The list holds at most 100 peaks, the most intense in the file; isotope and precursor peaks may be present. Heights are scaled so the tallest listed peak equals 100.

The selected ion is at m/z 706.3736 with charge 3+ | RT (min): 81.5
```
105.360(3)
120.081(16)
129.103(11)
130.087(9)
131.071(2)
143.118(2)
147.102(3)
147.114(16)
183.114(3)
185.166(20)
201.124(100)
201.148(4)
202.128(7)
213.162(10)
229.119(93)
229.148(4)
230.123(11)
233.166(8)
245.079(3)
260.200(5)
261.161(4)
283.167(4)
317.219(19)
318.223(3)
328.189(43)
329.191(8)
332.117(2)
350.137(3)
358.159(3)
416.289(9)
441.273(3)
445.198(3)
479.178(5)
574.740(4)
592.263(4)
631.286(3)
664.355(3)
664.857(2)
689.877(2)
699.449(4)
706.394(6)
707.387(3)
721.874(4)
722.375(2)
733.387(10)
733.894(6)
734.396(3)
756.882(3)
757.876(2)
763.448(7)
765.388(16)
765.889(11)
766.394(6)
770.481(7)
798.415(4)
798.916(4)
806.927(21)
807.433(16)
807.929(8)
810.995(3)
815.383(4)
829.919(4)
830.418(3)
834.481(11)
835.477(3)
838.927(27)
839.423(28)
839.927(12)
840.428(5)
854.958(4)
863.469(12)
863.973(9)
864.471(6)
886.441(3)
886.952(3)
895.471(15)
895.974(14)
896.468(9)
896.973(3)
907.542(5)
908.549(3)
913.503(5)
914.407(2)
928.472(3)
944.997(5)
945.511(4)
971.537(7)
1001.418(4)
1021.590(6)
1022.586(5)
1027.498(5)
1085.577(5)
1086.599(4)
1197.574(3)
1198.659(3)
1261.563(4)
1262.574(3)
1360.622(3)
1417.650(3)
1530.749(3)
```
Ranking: {"DLVIFSDELNHASM(ox)IVGIK": "99%"}
Formula: C94H153N23O30S; Calculated mass: 2116.0874 Da; From protein: 5-aminolevulinate synthase, mitochondrial (HEM1, P09950); Species: Saccharomyces cerevisiae; Measured neutral mass: 2116.099 Da; Residues the ladder does not order: D1-L2, S13-I15
Peak identities: 201.124 (a_2); 229.119 (b_2); 328.189 (b_3); 839.423 (y_15++ 13C); 838.927 (y_15++); 806.927 (y_15-CH4SO++); 185.166 (internal LV-CO); 317.219 (y_3); 147.114 (y_1); 765.388 (y_14++); 120.081 (imm. F); 807.433 (y_15-CH4SO++ 13C); 895.471 (y_16++); 895.974 (y_16++ 13C); 863.469 (y_16-CH4SO++); 839.927 (y_15++ 13C2); 230.123 (b_2 13C); 129.103 (y_1-H2O); 834.481 (y_8); 765.889 (y_14++ 13C); 733.387 (y_14-CH4SO++); 213.162 (internal LV); 416.289 (y_4); 130.087 (y_1-NH3); 896.468 (y_16++ 13C2); 863.973 (y_16-CH4SO++ 13C); 233.166 (internal IF-CO); 329.191 (b_3 13C); 807.929 (y_15-CH4SO++ 13C2); 770.481 (y_8-CH4SO); 202.128 (a_2 13C); 971.537 (y_9); 763.448 (y_7); 1021.590 (y_10-CH4SO); 864.471 (y_16-CH4SO++ 13C2); 733.894 (y_14-CH4SO++ 13C); 766.394 (y_14++ 13C2); 1085.577 (y_10); 944.997 (y_17++); 840.428 (y_15++ 13C3); 907.542 (y_9-CH4SO); 260.200 (y_2); 479.178 (internal FSDE); 1022.586 (y_10-CH4SO 13C); 721.874 (y_13++); 699.449 (y_7-CH4SO); 261.161 (internal IF); 829.919 (y_15-H2O++); 664.355 (y_12++); 734.396 (y_14-CH4SO++ 13C2); 830.418 (y_15-H2O++ 13C); 445.198 (internal SDEL); 835.477 (y_8 13C); 441.273 (b_4); 908.549 (y_9-CH4SO 13C); 896.973 (y_16++ 13C3); 1198.659 (y_11); 318.223 (y_3 13C); 245.079 (internal DE); 756.882 (y_14-NH3++); 350.137 (internal FSD); 689.877 (y_13-CH4SO++); 722.375 (y_13++ 13C); 664.857 (y_12++ 13C)

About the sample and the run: Material from Saccharomyces cerevisiae was analysed. Conditions of this sample: material: mitochondria; genotype: wild type; method: Orbitrap Exploris 480, DDA positive mode. Digest: trypsin. Method used for fragmentation: HCD.